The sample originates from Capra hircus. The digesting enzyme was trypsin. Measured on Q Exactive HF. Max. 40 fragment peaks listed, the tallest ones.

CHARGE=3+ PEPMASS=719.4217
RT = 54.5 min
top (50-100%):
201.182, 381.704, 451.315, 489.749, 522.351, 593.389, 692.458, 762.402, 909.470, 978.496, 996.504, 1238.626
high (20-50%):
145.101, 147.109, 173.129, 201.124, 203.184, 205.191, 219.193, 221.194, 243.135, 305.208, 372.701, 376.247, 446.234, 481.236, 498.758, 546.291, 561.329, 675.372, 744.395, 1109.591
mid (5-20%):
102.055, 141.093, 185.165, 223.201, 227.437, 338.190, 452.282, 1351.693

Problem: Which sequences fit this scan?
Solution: {"[iTRAQ8plex]-AGQNSFSLELLVAAK[iTRAQ8plex]": "99%"}

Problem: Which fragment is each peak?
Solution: 978.496 b7-H2O, 522.351 y2, 451.315 y1, 593.389 y3, 1238.626 b9, 996.504 b7, 692.458 y4, 909.470 b6, 762.402 b5, 376.247 b1, 675.372 b4, 561.329 b3, 744.395 b5-H2O, 201.124 int. SL, 243.135 int. LE, 173.129 int. SL-CO, 1109.591 b8, 1351.693 b10, 102.055 Imm-E

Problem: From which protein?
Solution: Palladin (PALLD, A0A452G6Q2), residues 1176 to 1190 (not unique: other genes encoding it, 1).

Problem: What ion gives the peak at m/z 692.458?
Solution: m/z 692.458 = y4; the last 4 residues (VAAK), charge 1+.

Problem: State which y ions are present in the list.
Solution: y1, y2, y3 and y4.

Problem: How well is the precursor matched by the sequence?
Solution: The error is -1.4 ppm, given a calculated m/z of 719.4227.